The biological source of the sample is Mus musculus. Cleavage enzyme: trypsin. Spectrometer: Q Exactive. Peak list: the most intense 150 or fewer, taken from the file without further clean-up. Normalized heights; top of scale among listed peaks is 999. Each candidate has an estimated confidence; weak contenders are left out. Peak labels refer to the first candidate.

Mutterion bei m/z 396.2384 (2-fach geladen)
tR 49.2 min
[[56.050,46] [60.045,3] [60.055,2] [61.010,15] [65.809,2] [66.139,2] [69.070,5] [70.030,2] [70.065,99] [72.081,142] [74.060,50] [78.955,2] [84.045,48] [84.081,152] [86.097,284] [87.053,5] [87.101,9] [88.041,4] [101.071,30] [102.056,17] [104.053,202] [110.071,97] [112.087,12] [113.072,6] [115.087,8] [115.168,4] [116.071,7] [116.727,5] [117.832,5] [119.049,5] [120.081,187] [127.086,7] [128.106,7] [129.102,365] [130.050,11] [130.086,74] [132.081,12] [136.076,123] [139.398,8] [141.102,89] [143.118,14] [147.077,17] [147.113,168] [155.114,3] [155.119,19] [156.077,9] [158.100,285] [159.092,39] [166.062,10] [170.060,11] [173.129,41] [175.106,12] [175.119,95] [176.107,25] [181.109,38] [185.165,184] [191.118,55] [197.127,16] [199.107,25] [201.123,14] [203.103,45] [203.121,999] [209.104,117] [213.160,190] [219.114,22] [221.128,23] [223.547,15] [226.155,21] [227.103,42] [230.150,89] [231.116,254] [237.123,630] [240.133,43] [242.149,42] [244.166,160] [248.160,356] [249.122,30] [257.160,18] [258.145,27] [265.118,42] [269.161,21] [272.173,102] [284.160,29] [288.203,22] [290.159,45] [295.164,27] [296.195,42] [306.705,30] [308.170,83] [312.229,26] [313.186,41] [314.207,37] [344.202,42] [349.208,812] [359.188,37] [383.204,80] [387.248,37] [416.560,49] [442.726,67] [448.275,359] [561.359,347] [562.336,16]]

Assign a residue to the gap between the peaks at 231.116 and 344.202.
The gap amounts to 113.086; the matching residue is leucine or isoleucine (L/I) at residue mass 113.084.

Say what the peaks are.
{"72.08": "Imm-V", "74.06": "Imm-T", "84.08": "Imm-K-NH3", "86.10": "Imm-L/I", "87.10": "Imm-L/I iso1", "104.05": "Imm-M", "129.10": "y1-H2O", "130.09": "y1-NH3", "147.11": "y1", "173.13": "internal VT-CO", "175.11": "internal TT-CO", "185.17": "internal VI-CO", "201.12": "internal VT", "203.10": "internal TT", "203.12": "a2", "213.16": "internal VI", "230.15": "y2-H2O", "231.12": "b2", "248.16": "y2", "296.20": "internal IVT-H2O", "312.23": "internal VIV", "314.21": "internal IVT", "344.20": "b3", "349.21": "y3", "448.28": "y4", "561.36": "y5"}

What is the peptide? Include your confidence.
- MVIVTTK: strong

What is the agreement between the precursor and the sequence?
0.0 ppm, based on a calculated m/z of 396.2384.

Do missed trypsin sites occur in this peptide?
None.

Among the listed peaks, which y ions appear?
y1, y2, y3, y4 and y5.

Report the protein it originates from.
C-X-C motif chemokine 14 (Cxcl14, Q9WUQ5), residues 55 to 61.